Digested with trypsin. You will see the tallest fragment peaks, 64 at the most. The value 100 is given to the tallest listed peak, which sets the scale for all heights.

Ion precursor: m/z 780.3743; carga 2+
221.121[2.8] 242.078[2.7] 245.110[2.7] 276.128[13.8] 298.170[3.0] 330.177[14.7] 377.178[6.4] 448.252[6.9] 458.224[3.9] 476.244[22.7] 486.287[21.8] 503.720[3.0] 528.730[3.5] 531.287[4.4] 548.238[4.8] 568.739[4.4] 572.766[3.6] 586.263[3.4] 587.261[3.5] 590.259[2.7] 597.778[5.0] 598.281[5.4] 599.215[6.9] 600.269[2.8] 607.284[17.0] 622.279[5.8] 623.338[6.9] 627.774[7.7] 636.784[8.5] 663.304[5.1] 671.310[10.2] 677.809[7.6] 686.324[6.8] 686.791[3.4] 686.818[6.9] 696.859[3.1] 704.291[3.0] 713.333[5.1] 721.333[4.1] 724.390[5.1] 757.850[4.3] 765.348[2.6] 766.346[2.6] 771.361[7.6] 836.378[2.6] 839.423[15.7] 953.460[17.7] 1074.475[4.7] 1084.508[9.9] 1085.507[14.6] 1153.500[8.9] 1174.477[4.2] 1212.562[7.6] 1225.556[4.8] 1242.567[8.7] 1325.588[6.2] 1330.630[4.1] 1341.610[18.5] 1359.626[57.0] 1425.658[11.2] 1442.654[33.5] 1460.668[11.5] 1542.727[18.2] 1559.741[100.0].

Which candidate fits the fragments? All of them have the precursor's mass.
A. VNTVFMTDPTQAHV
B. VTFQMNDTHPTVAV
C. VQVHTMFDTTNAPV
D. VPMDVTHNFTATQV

B; VTFQMNDTHPTVAV.

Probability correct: 99%
Assigned peaks:
ion	m/z
b3-H2O	330.177
int(TFQ)	377.178
a4	448.252
b4	476.244
y5	486.287
b9-H2O++	528.730
b10++	586.263
b5-NH3	590.259
y11-H2O++	597.778
y11-NH3++	598.281
b5	607.284
y6	623.338
b11-H2O++	627.774
b11++	636.784
y12-H2O++	671.310
b12-NH3++	677.809
b12++	686.324
b6-NH3	704.291
b13-NH3++	713.333
b6	721.333
y7	724.390
p-H2O++	771.361
y8	839.423
y9	953.460
b9	1074.475
y10	1084.508
b10-H2O	1153.500
y11	1212.562
y12-H2O	1341.610
y12	1359.626
b13-NH3	1425.658
b13	1442.654
y13	1460.668
p	1559.741